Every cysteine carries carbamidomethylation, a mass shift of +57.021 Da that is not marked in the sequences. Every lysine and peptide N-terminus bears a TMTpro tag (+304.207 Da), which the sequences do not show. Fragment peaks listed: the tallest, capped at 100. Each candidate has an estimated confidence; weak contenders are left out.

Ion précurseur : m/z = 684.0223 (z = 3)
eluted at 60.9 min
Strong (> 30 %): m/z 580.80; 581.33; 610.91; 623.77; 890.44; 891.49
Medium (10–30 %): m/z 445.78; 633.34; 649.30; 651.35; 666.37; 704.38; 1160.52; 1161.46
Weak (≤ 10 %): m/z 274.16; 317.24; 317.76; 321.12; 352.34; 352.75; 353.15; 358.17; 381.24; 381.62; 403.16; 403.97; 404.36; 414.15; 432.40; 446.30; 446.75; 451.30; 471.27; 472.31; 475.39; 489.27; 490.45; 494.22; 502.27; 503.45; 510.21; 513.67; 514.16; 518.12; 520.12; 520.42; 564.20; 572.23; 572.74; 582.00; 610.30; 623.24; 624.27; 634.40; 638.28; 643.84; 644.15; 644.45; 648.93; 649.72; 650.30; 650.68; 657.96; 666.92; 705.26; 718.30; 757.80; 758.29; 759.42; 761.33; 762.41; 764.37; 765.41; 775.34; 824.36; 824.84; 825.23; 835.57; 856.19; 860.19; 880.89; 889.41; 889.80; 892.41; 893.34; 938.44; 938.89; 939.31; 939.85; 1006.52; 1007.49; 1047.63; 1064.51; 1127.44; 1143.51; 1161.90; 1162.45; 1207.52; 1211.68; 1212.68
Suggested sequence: SQIAGEPGNQDFVEVR
Estimated probability: 0.99
Not ruled out: -
Modified residues: only the fixed ones
Elemental formula: C82[13C]7H141N23[15N]2O30
Theoretical neutral mass: 2049.0452 Da
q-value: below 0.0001
Stretches of unproven order: S1-I3, P7-G8, N9-Q10, F12-V13
Fragment matches: y(2) (274.16) | y(3) (403.16) | y(5) (649.30) | y(6) (764.37) | y(8) (1006.52) | y(10) (1160.52) | y(10)^2 (580.80) | b(3) (633.34) | b(4) (704.38) | b(5) (761.33) | b(6) (890.44) | b(6)^2 (445.78) | b(10)^2 (643.84) | b(15)^2 (938.44) | y(3)+i (403.97) | b(3)+i (634.40) | b(4)+i (705.26) | b(5)+i (762.41) | b(6)+i (891.49) | y(8)+i (1007.49) | y(10)+i (1161.46)

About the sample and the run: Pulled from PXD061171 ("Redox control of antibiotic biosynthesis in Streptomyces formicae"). Organism of origin: Streptomyces formicae. Sample details: material: whole-cell biomass; medium: SFM agar; time: 5 days growth. Peptides were generated by digestion with trypsin. Peptides were fragmented with CID and the spectra were recorded on Orbitrap Eclipse. Expect fragment mass errors of up to 0.5 m/z.